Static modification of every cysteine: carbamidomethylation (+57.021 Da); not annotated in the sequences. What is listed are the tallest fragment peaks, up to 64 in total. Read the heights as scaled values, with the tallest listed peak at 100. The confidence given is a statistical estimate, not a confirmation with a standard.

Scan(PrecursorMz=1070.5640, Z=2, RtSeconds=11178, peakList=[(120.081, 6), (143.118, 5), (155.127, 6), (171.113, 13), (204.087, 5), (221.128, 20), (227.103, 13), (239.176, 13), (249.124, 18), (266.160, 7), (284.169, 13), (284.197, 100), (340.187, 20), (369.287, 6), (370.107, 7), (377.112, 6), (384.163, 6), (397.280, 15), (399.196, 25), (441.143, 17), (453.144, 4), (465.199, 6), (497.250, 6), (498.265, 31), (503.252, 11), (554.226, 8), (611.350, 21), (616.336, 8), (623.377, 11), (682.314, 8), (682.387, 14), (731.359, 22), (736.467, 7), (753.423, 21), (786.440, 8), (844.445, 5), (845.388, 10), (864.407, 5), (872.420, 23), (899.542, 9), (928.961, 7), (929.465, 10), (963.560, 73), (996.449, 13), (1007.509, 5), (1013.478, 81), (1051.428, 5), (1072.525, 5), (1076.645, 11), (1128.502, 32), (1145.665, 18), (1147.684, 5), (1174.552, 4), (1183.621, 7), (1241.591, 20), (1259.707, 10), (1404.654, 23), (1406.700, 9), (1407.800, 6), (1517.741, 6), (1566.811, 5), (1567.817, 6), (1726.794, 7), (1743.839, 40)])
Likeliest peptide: GIILPELYLDPAYGQINHN
Match probability: 99%
PTMs: none; Explained intensity: 53%; Backbone bonds with an ion: 11 of 18; From protein: Carnitine O-palmitoyltransferase 2, mitochondrial (CPT2, P23786); Species: Homo sapiens
Identified fragments:
ion	m/z
y3+	384.16
y4+	497.25
y7+	845.39
y9+	1013.48
y10+	1128.50
y11+	1241.59
y12+	1404.65
y13+	1517.74
y15+	1743.84
y15++	872.42
y16++	928.96
b2+	171.11
b3+	284.20
b4+	397.28
b6+	623.38
b7+	736.47
y9-NH3+	996.45
y15-NH3+	1726.79
a2+	143.12
a4+	369.29
internal-PE	227.10
internal-LPE	340.19
internal-PELY	503.25
internal-PELYL	616.34
internal-PELYLD	731.36
y16++ M+1	929.47

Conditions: Sampled organism(s): Homo sapiens. Recorded for this sample: material: prostate tissue, FFPE radical prostatectomy; extract: whole cell protein extract, FASP digest; method: super-SILAC spike-in, SAX fractionation, Q Exactive. The experiment used HCD for fragmentation.